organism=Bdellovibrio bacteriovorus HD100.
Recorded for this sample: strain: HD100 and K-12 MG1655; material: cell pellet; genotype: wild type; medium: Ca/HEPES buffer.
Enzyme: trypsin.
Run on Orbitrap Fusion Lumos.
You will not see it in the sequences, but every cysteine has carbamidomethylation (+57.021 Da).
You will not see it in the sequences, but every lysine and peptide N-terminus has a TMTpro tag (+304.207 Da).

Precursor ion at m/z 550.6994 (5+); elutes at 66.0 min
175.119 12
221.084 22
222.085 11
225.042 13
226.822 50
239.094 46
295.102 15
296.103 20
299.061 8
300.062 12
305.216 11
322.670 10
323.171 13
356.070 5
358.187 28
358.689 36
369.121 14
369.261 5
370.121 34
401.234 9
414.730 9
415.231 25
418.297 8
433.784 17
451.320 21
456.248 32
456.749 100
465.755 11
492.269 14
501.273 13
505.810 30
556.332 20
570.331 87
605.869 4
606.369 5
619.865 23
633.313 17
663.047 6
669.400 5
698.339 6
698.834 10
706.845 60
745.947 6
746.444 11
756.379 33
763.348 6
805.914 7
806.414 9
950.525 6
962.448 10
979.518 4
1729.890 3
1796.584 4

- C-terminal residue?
  The residue is arginine (R).

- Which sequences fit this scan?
  KESGEVVFFRPEFNYHR
Assignment confidence: 99%
Runners-up: none close

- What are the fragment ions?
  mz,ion
175.119,y1
305.216,intact tag
369.261,b1 2+
433.784,b2 2+
505.810,b4 2+
570.331,b5 2+
619.865,b6 2+
633.313,y9 2+
669.400,b7 2+
698.339,y10-NH3 2+
706.845,y10 2+
756.379,y11 2+
805.914,y12 2+
806.414,y12 2+ M+1
962.448,y7

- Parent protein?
  branched-chain-amino-acid transaminase (ilvE, Q6MNU9), residues 77 to 93.

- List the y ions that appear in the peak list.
  y1, y7, y9, y10, y11 and y12.

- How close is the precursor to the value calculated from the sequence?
  The calculated m/z equals 550.6999; accordingly, the error equals -1.0 ppm.

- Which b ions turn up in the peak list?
  b1, b2, b4, b5, b6 and b7.